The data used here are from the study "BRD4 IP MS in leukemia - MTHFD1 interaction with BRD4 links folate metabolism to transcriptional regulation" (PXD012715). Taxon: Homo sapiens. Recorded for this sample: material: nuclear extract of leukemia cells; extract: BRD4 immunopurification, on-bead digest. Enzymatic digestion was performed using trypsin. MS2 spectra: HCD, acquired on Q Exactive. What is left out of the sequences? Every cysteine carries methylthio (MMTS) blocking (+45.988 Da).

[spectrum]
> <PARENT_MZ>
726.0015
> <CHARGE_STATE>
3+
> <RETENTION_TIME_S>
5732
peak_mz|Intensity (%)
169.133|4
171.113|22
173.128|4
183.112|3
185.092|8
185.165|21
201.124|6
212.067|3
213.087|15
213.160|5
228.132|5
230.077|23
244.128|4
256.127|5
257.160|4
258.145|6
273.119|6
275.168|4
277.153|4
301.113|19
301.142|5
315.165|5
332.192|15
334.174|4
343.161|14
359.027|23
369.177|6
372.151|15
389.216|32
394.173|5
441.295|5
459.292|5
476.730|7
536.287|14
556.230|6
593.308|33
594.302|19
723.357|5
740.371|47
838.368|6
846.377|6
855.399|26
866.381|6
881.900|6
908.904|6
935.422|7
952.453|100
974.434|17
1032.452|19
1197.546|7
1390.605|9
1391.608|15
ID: unidentified